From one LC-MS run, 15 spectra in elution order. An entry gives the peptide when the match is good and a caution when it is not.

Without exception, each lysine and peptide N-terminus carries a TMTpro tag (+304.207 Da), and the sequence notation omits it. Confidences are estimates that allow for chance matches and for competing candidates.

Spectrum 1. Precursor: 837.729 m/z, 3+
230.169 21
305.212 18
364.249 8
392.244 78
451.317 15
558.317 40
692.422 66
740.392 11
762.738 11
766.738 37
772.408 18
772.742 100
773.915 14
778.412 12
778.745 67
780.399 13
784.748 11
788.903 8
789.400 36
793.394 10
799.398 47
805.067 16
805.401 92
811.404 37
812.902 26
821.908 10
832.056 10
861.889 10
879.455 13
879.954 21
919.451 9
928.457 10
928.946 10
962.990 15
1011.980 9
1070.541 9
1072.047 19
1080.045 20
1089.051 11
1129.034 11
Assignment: SPS(+79.97)PDSAASRPQSS(+79.97)PGSK, uncertain; or SPS(+79.97)PDSAASRPQS(+79.97)SPGSK, outside chance; or SPS(+79.97)PDS(+79.97)AASRPQSSPGSK, outside chance
Same sequence; the site is what is uncertain.
Observed mass: 2510.165 Da
Ion assignments, taking the likeliest candidate: 451.32 (y1+), 692.42 (y4+), 928.46 (y15++), 392.24 (b1+), 879.46 (y15-H3PO4++), 919.45 (y15-H2O++), 558.32 (b3-H3PO4+), 364.25 (a1+), 805.07 (p-H3PO4+++), 832.06 (p-NH3+++), 305.21 (cleaved tag), 879.95 (y15-H3PO4++ isotope)

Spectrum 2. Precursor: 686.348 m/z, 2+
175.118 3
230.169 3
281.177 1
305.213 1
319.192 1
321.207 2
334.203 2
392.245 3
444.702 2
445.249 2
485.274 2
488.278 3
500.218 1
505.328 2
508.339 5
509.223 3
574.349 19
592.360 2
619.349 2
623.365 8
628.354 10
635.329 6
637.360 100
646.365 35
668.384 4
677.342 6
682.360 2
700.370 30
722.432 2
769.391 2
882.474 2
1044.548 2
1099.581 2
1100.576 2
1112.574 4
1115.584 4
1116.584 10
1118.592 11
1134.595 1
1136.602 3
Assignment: SLS(+79.97)PGTGGGVR, probable; or SLSPGT(+79.97)GGGVR, outside chance
Same sequence; the site is what is uncertain.
Chemical formula: C48[13C]7H96N15[15N]2O21P | Explained intensity: 56% | Backbone bonds with an ion: 5 of 10 | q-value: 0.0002 | Observed mass: 1370.681 Da
Ion assignments, taking the likeliest candidate: 175.12 (y1+), 445.25 (y5+), 700.37 (y8+), 392.25 (b1+), 505.33 (b2+), 682.36 (y8-H2O+), 882.47 (y10-H3PO4+), 574.35 (b3-H3PO4+), 637.36 (p-H3PO4++), 677.34 (p-H2O++), 305.21 (cleaved tag)

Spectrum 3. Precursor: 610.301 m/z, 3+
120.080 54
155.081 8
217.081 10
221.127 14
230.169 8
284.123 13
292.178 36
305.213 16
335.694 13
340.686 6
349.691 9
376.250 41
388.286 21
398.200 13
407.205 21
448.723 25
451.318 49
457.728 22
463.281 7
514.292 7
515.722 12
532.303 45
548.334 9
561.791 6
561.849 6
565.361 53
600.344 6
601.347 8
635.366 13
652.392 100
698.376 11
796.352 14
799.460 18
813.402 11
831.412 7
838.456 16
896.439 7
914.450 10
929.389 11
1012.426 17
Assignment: ASS(+79.97)PSDTFSNK, secure
Chemical formula: C63[13C]14H124N15[15N]4O29P | Explained intensity: 60% | Backbone bonds with an ion: 7 of 10 | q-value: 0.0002 | Observed mass: 1827.881 Da
Ion assignments: 451.32 (y1+), 565.36 (y2+), 652.39 (y3+), 799.46 (y4+), 376.25 (b1+), 463.28 (b2+), 929.39 (b6+), 548.33 (y2-NH3+), 635.37 (y3-NH3+), 532.30 (b3-H3PO4+), 796.35 (b5-H2O+), 831.41 (b6-H3PO4+), 1012.43 (b7-H2O+), 217.08 (internal DT), 120.08 (immonium F), 305.21 (cleaved tag)

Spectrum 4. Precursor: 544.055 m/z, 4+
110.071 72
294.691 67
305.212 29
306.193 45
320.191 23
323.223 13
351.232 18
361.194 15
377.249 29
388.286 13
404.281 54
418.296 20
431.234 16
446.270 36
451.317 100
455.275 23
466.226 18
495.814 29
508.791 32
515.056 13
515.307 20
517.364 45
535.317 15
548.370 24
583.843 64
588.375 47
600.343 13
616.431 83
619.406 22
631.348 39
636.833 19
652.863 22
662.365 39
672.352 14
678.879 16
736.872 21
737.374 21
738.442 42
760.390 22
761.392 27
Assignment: VLVHSS(+79.97)PPAAEIHK, favoured; or VLVHS(+79.97)SPPAAEIHK, outside chance
Same sequence; the site is what is uncertain.
Observed mass: 2172.191 Da
Ion assignments, taking the likeliest candidate: 451.32 (y1+), 588.38 (y2+), 294.69 (y2++), 351.23 (y3++), 535.32 (y7++), 583.84 (y8++), 404.28 (b1+), 517.36 (b2+), 616.43 (b3+), 377.25 (b4++), 636.83 (b9++), 672.35 (b10++), 736.87 (b11++), 455.28 (b6-H3PO4++), 466.23 (internal PPAAE), 110.07 (immonium H), 305.21 (cleaved tag), 737.37 (b11++ isotope)

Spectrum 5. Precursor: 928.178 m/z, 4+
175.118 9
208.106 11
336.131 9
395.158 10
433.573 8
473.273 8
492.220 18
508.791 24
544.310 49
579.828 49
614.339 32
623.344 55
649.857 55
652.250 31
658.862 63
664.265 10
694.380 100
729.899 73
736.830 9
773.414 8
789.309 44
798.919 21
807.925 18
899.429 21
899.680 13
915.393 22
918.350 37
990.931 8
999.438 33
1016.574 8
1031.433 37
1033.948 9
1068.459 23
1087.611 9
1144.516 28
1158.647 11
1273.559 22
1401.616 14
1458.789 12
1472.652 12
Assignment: DFY(+79.97)AAHPSADAANGSNEDRGEVADEEKR, uncertain
Observed mass: 3708.683 Da
Ion assignments: 175.12 (y1+), 1273.56 (b8+)

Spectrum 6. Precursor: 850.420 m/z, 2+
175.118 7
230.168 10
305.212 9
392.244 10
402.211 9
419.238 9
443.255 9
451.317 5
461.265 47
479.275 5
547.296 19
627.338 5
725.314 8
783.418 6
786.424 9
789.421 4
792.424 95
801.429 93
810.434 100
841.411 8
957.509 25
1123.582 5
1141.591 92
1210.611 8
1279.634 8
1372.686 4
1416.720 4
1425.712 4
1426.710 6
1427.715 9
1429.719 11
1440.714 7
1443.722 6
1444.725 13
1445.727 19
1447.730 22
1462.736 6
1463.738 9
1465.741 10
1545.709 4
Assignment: SS(+79.97)PSPALEQPFR, probable
Chemical formula: C66[13C]7H116N17[15N]2O25P | Explained intensity: 48% | Backbone bonds with an ion: 7 of 11 | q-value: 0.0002 | Observed mass: 1698.825 Da
Ion assignments: 175.12 (y1+), 419.24 (y3+), 547.30 (y4+), 789.42 (y6+), 957.51 (y8+), 1141.59 (y10+), 392.24 (b1+), 402.21 (y3-NH3+), 1123.58 (y10-H2O+), 1210.61 (y11-H3PO4+), 461.27 (b2-H3PO4+), 725.31 (b4-H2O+), 801.43 (p-H3PO4++), 841.41 (p-H2O++), 305.21 (cleaved tag)

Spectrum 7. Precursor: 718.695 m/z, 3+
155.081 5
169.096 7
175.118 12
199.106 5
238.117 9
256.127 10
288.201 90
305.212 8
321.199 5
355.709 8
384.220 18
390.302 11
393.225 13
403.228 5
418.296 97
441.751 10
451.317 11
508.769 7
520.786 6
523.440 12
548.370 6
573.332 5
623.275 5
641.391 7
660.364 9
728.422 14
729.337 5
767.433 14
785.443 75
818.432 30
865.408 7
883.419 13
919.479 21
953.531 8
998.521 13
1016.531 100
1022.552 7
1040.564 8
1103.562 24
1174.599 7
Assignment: LPS(+79.97)GSGPASPTTGSAVDIR, probable
Chemical formula: C82[13C]7H150N23[15N]2O34P | Explained intensity: 84% | Backbone bonds with an ion: 12 of 18 | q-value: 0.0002 | Observed mass: 2153.063 Da
Ion assignments: 175.12 (y1+), 288.20 (y2+), 403.23 (y3+), 573.33 (y5+), 660.36 (y6+), 818.43 (y8+), 919.48 (y9+), 1016.53 (y10+), 508.77 (y10++), 1103.56 (y11+), 1174.60 (y12+), 418.30 (b1+), 883.42 (b6+), 998.52 (y10-H2O+), 641.39 (b4-H3PO4+), 728.42 (b5-H3PO4+), 785.44 (b6-H3PO4+), 865.41 (b6-H2O+), 953.53 (b8-H3PO4+), 1040.56 (b9-H3PO4+), 390.30 (a1+), 155.08 (internal GP), 169.10 (internal PA), 199.11 (internal PT), 238.12 (internal PAS-H2O), 256.13 (internal PAS), 305.21 (cleaved tag)

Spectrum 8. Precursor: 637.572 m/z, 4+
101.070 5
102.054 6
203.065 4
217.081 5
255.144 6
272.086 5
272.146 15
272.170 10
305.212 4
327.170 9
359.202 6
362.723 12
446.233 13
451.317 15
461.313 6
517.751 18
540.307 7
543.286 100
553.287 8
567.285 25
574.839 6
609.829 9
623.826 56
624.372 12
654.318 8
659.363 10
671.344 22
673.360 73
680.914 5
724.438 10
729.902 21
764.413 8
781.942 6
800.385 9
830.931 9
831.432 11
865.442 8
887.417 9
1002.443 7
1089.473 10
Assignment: RPPS(+79.97)PDVIVLSDSEQPSSPR, probable
Chemical formula: C100[13C]7H177N28[15N]2O39P | Explained intensity: 91% | Backbone bonds with an ion: 14 of 19 | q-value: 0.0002 | Observed mass: 2546.259 Da
Ion assignments: 272.17 (y2+), 359.20 (y3+), 446.23 (y4+), 543.29 (y5+), 272.15 (y5++), 671.34 (y6+), 800.39 (y7+), 887.42 (y8+), 1002.44 (y9+), 1089.47 (y10+), 461.31 (b1+), 517.75 (b6++), 567.29 (b7++), 623.83 (b8++), 673.36 (b9++), 729.90 (b10++), 830.93 (b12++), 255.14 (y2-NH3+), 654.32 (y6-NH3+), 327.17 (y6-H2O++), 724.44 (b4-H3PO4+), 362.72 (b4-H3PO4++), 574.84 (b8-H3PO4++), 624.37 (b9-H3PO4++), 680.91 (b10-H3PO4++), 764.41 (b11-H2O++), 781.94 (b12-H3PO4++), 865.44 (b13-H2O++), 203.07 (internal SD), 217.08 (internal SE), 101.07 (immonium Q), 102.05 (immonium E), 305.21 (cleaved tag), 831.43 (b12++ isotope)

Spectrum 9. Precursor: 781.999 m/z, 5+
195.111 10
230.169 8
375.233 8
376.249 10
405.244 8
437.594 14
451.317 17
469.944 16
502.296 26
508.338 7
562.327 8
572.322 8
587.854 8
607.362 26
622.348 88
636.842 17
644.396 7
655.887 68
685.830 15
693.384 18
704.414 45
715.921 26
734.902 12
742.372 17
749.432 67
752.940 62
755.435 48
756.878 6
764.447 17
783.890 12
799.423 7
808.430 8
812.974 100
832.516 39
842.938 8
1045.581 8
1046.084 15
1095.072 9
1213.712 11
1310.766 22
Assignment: S(+79.97)KGS(+79.97)LEITESQSADAEPPPPPKPDLSR, probable
Chemical formula: C145[13C]21H274N36[15N]6O60P2 | Explained intensity: 44% | Backbone bonds with an ion: 7 of 26 | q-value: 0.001 | Observed mass: 3904.959 Da
Ion assignments: 375.23 (y3+), 1213.71 (y8+), 607.36 (y8++), 405.24 (y8+++), 1310.77 (y9+), 655.89 (y9++), 437.59 (y9+++), 704.41 (y10++), 469.94 (y10+++), 752.94 (y11++), 502.30 (y11+++), 685.83 (b6++), 742.37 (b7++), 572.32 (b5-H3PO4++), 636.84 (b6-H3PO4++), 693.38 (b7-H3PO4++), 783.89 (b8-H2O++), 808.43 (b9-H3PO4++), 195.11 (internal PP)

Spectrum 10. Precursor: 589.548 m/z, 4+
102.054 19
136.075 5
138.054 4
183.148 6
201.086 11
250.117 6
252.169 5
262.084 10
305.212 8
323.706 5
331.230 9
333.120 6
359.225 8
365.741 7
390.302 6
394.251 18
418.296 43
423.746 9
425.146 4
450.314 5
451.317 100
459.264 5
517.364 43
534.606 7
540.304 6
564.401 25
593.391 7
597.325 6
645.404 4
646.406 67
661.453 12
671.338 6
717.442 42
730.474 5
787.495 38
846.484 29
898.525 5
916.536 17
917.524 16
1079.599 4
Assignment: IVEAEAM(+15.99)NYEGS(+79.97)PIK, secure
Chemical formula: C88[13C]14H166N19[15N]4O35PS | Explained intensity: 87% | Backbone bonds with an ion: 9 of 14 | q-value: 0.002 | Observed mass: 2354.163 Da | Peptide ends: one end was not made by the enzyme
Ion assignments: 451.32 (y1+), 564.40 (y2+), 661.45 (y3+), 331.23 (y3++), 418.30 (b1+), 517.36 (b2+), 646.41 (b3+), 717.44 (b4+), 846.48 (b5+), 917.52 (b6+), 730.47 (y4-H3PO4+), 365.74 (y4-H3PO4++), 787.50 (y5-H3PO4+), 394.25 (y5-H3PO4++), 916.54 (y6-H3PO4+), 1079.60 (y7-H3PO4+), 540.30 (y7-H3PO4++), 597.33 (y8-H3PO4++), 390.30 (a1+), 201.09 (internal EA), 262.08 (internal M(+15.99)N), 333.12 (internal AM(+15.99)N), 425.15 (internal M(+15.99)NY), 102.05 (immonium E), 136.08 (immonium Y), 305.21 (cleaved tag)

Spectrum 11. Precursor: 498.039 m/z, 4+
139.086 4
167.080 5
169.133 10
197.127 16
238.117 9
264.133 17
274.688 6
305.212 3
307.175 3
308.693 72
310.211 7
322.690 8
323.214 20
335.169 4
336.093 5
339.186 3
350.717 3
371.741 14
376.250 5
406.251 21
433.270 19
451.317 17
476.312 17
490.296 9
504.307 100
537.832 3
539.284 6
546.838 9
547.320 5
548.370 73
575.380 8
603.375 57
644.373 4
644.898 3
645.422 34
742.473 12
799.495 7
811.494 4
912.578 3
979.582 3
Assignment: AGAVPVLPAS(+79.97)PPPK, secure
Chemical formula: C77[13C]14H152N17[15N]4O25P | Explained intensity: 78% | Backbone bonds with an ion: 10 of 13 | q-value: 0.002 | Observed mass: 1988.127 Da | Peptide ends: one end was not made by the enzyme
Ion assignments: 451.32 (y1+), 548.37 (y2+), 274.69 (y2++), 645.42 (y3+), 323.21 (y3++), 742.47 (y4+), 371.74 (y4++), 539.28 (y7++), 376.25 (b1+), 433.27 (b2+), 504.31 (b3+), 603.38 (b4+), 799.50 (b6+), 912.58 (b7+), 811.49 (y5-H3PO4+), 406.25 (y5-H3PO4++), 979.58 (y7-H3PO4+), 490.30 (y7-H3PO4++), 546.84 (y8-H3PO4++), 644.90 (y10-H3PO4++), 476.31 (a3+), 575.38 (a4+), 169.13 (internal VP-CO), 197.13 (internal VP), 310.21 (internal PVL), 336.09 (internal PAS(+79.97)), 305.21 (cleaved tag)

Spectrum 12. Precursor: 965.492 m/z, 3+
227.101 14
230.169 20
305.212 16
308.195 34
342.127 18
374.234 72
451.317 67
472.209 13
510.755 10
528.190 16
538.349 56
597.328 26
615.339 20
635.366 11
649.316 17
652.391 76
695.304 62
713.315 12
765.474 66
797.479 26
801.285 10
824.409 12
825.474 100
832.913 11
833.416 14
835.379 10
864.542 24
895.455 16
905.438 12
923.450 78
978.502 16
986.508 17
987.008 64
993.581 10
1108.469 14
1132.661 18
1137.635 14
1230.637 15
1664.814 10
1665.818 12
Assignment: S(+79.97)PGSPLPPLPEDGEGSEVINSK, secure
Chemical formula: C111[13C]14H203N26[15N]4O45P | Explained intensity: 82% | Backbone bonds with an ion: 11 of 21 | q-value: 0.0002 | Observed mass: 2893.454 Da
Ion assignments: 451.32 (y1+), 538.35 (y2+), 652.39 (y3+), 765.47 (y4+), 864.54 (y5+), 993.58 (y6+), 1137.64 (y8+), 1664.81 (y13+), 832.91 (y13++), 986.51 (y16++), 472.21 (b1+), 713.32 (b4+), 923.45 (b6+), 1230.64 (b9+), 635.37 (y3-NH3+), 374.23 (y4-H2O++), 615.34 (b4-H3PO4+), 695.30 (b4-H2O+), 825.47 (b6-H3PO4+), 905.44 (b6-H2O+), 1132.66 (b9-H3PO4+), 895.46 (a6+), 227.10 (internal PE), 308.20 (internal PLP), 342.13 (internal PED), 528.19 (internal PEDGE), 649.32 (internal PPLPED), 305.21 (cleaved tag), 833.42 (y13++ isotope), 1665.82 (y13+ isotope)

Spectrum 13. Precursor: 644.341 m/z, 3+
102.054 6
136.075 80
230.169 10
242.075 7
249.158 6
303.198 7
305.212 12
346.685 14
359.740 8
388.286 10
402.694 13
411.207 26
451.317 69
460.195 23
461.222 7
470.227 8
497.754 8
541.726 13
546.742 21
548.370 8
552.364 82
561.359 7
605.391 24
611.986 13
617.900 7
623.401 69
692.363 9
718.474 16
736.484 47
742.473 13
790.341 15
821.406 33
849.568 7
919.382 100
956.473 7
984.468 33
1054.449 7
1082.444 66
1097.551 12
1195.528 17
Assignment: FS(+79.97)GNEYILATK, probable
Chemical formula: C73[13C]14H138N15[15N]4O27P | Explained intensity: 76% | Backbone bonds with an ion: 7 of 10 | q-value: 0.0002 | Observed mass: 1930.001 Da
Ion assignments: 451.32 (y1+), 552.36 (y2+), 623.40 (y3+), 736.48 (y4+), 849.57 (y5+), 790.34 (b4+), 919.38 (b5+), 1082.44 (b6+), 1195.53 (b7+), 605.39 (y3-H2O+), 303.20 (y3-H2O++), 718.47 (y4-H2O+), 359.74 (y4-H2O++), 692.36 (b4-H3PO4+), 821.41 (b5-H3PO4+), 984.47 (b6-H3PO4+), 1097.55 (b7-H3PO4+), 1054.45 (a6+), 102.05 (immonium E), 136.08 (immonium Y), 305.21 (cleaved tag)

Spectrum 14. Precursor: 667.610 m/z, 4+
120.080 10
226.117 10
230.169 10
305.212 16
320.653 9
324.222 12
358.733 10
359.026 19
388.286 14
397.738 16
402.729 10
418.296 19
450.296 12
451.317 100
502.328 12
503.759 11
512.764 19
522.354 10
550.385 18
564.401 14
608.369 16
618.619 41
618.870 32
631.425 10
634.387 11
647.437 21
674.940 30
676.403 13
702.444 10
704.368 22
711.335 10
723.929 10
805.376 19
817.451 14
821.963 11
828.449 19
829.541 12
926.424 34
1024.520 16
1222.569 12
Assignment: IS(+79.97)FSTSDVSKLS(+79.97)PVK, uncertain; or ISFSTS(+79.97)DVSKLS(+79.97)PVK, outside chance; or ISFS(+79.97)TSDVSKLS(+79.97)PVK, outside chance; or ISFST(+79.97)SDVSKLS(+79.97)PVK, outside chance
Same sequence; the site is what is uncertain.
Observed mass: 2666.411 Da
Ion assignments, taking the likeliest candidate: 451.32 (y1+), 550.39 (y2+), 647.44 (y3+), 324.22 (y3++), 723.93 (y7++), 418.30 (b1+), 358.73 (y4-H3PO4++), 829.54 (y5-H3PO4+), 631.43 (y6-H3PO4++), 674.94 (y7-H3PO4++), 634.39 (b3-H3PO4+), 1024.52 (b7-H3PO4+), 821.96 (b10-H3PO4++), 704.37 (a3+), 120.08 (immonium F), 305.21 (cleaved tag)

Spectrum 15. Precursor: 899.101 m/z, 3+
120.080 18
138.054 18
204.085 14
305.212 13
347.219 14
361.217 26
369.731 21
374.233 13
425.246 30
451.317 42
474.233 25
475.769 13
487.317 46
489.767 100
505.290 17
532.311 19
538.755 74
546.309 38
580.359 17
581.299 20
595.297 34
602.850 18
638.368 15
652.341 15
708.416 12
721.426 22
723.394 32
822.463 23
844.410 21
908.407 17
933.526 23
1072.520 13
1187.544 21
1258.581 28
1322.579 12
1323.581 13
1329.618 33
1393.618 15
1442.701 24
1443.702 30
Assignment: S(+79.97)LPHQEILAADEVLQESEM(+15.99)R, probable
Chemical formula: C105[13C]7H185N28[15N]2O42PS | Explained intensity: 67% | Backbone bonds with an ion: 6 of 19 | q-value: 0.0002 | Observed mass: 2694.281 Da
Ion assignments: 908.41 (y7+), 1322.58 (y11+), 1393.62 (y12+), 474.23 (b5++), 538.76 (b6++), 595.30 (b7++), 844.41 (y7-CH4SO+), 1072.52 (y9-CH4SO+), 1187.54 (y10-CH4SO+), 1258.58 (y11-CH4SO+), 1329.62 (y12-CH4SO+), 1442.70 (y13-CH4SO+), 487.32 (b2-H3PO4+), 721.43 (b4-H3PO4+), 361.22 (b4-H3PO4++), 425.25 (b5-H3PO4++), 489.77 (b6-H3PO4++), 546.31 (b7-H3PO4++), 602.85 (b8-H3PO4++), 638.37 (b9-H3PO4++), 305.21 (cleaved tag), 1323.58 (y11+ isotope), 1443.70 (y13-CH4SO+ isotope)

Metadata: TMT-labelled peptides enriched for phosphopeptides (pS/pT/pY), fractionated, analysed by LC-MS with a 180 min gradient. The proteins had been digested by trypsin. Fragmented using HCD.